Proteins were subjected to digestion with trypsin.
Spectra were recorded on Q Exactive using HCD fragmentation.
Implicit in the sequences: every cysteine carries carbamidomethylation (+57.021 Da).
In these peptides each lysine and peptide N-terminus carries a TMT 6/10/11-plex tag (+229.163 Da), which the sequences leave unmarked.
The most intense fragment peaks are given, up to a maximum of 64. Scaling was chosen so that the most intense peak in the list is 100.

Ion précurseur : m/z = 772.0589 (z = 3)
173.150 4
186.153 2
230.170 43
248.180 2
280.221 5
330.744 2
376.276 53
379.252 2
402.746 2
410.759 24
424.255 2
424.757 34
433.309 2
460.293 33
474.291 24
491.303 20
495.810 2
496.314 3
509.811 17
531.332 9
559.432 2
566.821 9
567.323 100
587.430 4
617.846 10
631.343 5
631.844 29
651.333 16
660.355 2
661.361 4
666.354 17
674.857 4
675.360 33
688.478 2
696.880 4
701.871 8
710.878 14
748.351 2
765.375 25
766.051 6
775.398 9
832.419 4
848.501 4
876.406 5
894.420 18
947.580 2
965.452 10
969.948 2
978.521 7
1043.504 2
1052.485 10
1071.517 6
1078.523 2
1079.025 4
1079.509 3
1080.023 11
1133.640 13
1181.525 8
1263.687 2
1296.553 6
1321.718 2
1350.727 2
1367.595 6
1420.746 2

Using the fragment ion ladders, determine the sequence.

Precursor record: m/z 772.0589 | charge 3+ | neutral mass 2313.155 Da.

y series, read from the C-terminus, starting from water plus a proton (19.018):
y1 376.276: +357.258 = K(+229.16)
y2 491.303: +115.027 = D
y3 651.333: +160.030 = C(+57.02)
y4 765.375: +114.042 = N
y5 894.420: +129.045 = E
y6 965.452: +71.032 = A
y7 1052.485: +87.033 = S
y8 1181.525: +129.040 = E
y9 1296.553: +115.028 = D
y10 1367.595: +71.042 = A
Whole peptide (MH+) minus the last y ion: 946.57 = residues left unassigned

b series, reading in from the N-terminus, initial value a proton (1.007):
b1 587.430: +586.423 = K(+229.16) with the terminal +229.16
b2 688.478: +101.048 = T
b3 848.501: +160.023 = C(+57.02)
b4 947.580: +99.079 = V
b 1133.640: +186.060 = a gap (could be W, or A + D, or E + G, in either order)
b 1420.746: +287.106 = residues left unassigned

The peptide that matches is KTCVADESAENCDK, with a calculated mass of 2313.155 Da.

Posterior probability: 99%
Fragment matches: 230.170 whole tag; 376.276 y1; 424.757 b3++; 474.291 b4++; 491.303 y2; 509.811 b5++; 559.432 a1; 567.323 b6++; 587.430 b1; 631.844 b7++; 651.333 y3; 666.354 b8-H2O++; 675.360 b8++; 688.478 b2; 701.871 b9-H2O++; 710.878 b9++; 748.351 y4-NH3; 765.375 y4; 766.051 parent-H2O+++; 775.398 b10++; 832.419 b11++; 848.501 b3; 876.406 y5-H2O; 894.420 y5; 947.580 b4; 965.452 y6; 969.948 b13++; 1052.485 y7; 1133.640 b6; 1181.525 y8; 1296.553 y9; 1367.595 y10; 1420.746 b9